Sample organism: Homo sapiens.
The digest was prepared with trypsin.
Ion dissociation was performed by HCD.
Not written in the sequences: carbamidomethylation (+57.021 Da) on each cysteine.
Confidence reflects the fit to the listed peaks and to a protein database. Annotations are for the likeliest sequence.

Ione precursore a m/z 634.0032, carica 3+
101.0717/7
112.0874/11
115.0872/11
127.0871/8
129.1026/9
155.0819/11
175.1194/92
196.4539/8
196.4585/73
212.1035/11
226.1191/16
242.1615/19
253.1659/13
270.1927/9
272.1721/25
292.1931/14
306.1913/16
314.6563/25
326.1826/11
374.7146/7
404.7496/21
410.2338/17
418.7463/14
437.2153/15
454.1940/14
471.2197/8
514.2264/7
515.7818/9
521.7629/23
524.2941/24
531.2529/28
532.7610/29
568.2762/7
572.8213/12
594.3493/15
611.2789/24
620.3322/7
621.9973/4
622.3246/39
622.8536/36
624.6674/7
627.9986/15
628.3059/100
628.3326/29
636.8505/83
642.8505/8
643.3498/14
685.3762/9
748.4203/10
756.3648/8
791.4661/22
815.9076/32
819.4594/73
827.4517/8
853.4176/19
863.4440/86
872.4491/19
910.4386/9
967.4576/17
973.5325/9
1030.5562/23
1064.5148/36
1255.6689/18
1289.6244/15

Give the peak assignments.
175.1194 is y1 +R, 531.2529 is y5, 628.3059 is y6 +P, 314.6563 is y6 2+, 756.3648 is y7 +Q, 853.4176 is y8 +P, 910.4386 is y9 +G, 967.4576 is y10 +G, 1064.5148 is y11 +P, 532.7610 is y11 2+, 568.2762 is y12 2+ +A, 1289.6244 is y14 +PG, 815.9076 is y17 2+ +GRQ, 270.1927 is b2 +LR, 242.1615 is b4 2+ +GR, 306.1913 is b5 2+ +Q, 418.7463 is b8 2+ +PGA, 524.2941 is b11 2+ +PGG, 572.8213 is b12 2+ +P, 636.8505 is b13 2+ +Q, 685.3762 is b14 2+ +P, 863.4440 is b18 2+, 514.2264 is y5-NH3, 611.2789 is y6-NH3, 253.1659 is b2-NH3, 127.0871 is b2-NH3 2+, 594.3493 is b5-NH3, 748.4203 is b7-NH3, 374.7146 is b7-NH3 2+, 819.4594 is b8-NH3, 410.2338 is b8-NH3 2+, 973.5325 is b10-NH3, 1030.5562 is b11-NH3, 515.7818 is b11-NH3 2+, 1255.6689 is b13-NH3, 627.9986 is parent-H2O 3+, 628.3326 is parent-NH3 3+, 155.0819 is internal-PG, 212.1035 is internal-PGG, 226.1191 is internal-QP, 437.2153 is internal-PGGPQ, 454.1940 is internal-PPGSD, 101.0717 is Imm-Q, 112.0874 is Imm-R-NH3

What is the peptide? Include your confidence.
  LRGRQPGAPGGPQPPGSDR, almost certain, 99%